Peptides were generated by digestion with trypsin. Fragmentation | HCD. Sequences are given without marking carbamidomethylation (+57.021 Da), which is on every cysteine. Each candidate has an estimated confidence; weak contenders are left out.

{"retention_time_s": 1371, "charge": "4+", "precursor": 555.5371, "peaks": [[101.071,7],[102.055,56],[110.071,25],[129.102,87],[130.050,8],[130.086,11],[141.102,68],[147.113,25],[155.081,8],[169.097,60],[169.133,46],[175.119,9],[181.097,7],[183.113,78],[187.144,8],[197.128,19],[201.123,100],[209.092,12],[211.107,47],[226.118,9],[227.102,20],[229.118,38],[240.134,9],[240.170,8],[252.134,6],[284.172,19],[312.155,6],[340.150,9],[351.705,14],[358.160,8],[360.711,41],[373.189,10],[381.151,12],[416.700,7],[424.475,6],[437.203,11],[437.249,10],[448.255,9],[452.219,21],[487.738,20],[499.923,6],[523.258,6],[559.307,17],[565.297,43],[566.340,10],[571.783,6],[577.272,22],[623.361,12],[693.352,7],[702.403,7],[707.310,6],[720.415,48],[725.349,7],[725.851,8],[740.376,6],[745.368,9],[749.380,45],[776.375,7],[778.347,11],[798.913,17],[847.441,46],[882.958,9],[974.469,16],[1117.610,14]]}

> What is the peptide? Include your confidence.
EVEPAPVGGEHPSAAAPGPGKHK (99%)

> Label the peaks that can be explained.
102.055 is a1 | 110.071 is immonium H | 129.102 is y1-H2O | 130.086 is y1-NH3 | 141.102 is int PA-CO | 147.113 is y1 | 155.081 is int PG | 169.097 is int PA | 169.133 is int PV-CO | 197.128 is int PV | 201.123 is a2 | 209.092 is int EP-H2O | 211.107 is b2-H2O | 226.118 is int APG | 227.102 is int EP | 229.118 is b2 | 240.134 is int AAP | 252.134 is int PGP | 284.172 is y2 | 340.150 is b3-H2O | 358.160 is b3 | 360.711 is y7²⁺ | 381.151 is int GGEH | 437.203 is b4-H2O | 437.249 is int PGPGK | 499.923 is y16³⁺ | 559.307 is y12²⁺ | 565.297 is y18³⁺ | 566.340 is y5 | 577.272 is int PVGGEH | 623.361 is y6 | 720.415 is y7 | 740.376 is y16-H2O²⁺ | 749.380 is y16²⁺ | 798.913 is y17²⁺ | 847.441 is y18²⁺ | 882.958 is y19²⁺ | 1117.610 is y12

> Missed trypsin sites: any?
The enzyme failed to cut after K21, giving a count of 1.

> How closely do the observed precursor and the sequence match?
The m/z calculates to 555.5355, so the error is +2.8 ppm.